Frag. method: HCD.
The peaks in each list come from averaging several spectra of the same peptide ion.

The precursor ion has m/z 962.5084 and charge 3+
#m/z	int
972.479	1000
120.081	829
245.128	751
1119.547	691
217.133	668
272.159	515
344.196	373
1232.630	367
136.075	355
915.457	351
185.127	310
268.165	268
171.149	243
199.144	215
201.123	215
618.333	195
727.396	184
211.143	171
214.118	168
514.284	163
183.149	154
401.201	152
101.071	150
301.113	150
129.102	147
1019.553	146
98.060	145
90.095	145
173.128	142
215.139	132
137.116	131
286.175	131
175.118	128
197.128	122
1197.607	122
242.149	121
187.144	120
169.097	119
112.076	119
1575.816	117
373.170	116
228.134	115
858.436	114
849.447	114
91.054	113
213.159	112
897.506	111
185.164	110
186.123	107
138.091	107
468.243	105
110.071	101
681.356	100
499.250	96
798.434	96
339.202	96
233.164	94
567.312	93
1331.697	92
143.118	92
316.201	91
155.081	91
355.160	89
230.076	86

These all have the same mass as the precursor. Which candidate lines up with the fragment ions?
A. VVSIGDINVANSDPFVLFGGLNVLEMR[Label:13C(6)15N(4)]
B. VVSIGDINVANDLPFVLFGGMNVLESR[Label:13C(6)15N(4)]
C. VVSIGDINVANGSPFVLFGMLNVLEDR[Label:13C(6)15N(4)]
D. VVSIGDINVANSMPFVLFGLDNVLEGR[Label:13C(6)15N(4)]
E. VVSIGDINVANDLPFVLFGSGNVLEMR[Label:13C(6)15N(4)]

(B)

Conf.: 99%
Assigned peaks:
- 185.13: y1 +R[Label:13C(6)15N(4)]
- 272.16: y2 +S
- 401.20: y3 +E
- 514.28: y4 +L
- 727.40: y6 +NV
- 858.44: y7 +M
- 915.46: y8 +G
- 972.48: y9 +G
- 1119.55: y10 +F
- 1232.63: y11 +L
- 1331.70: y12 +V
- 1575.82: y14 +PF
- 199.14: b2 +VV
- 286.18: b3 +S
- 798.43: b8
- 897.51: b9 +V
- 1197.61: b12 +AND
- 268.17: b3-H2O
- 171.15: a2
- 173.13: int SI-CO
- 183.15: int LP-CO
- 185.16: int VL-CO
- 186.12: int NV-CO
- 201.12: int SI
- 211.14: int LP
- 213.16: int VL
- 214.12: int NV
- 217.13: int PF-CO
- 228.13: int IN
- 230.08: int ND
- 245.13: int PF
- 301.11: int AND
- 344.20: int PFV
- 373.17: int SIGD
- 120.08: F immonium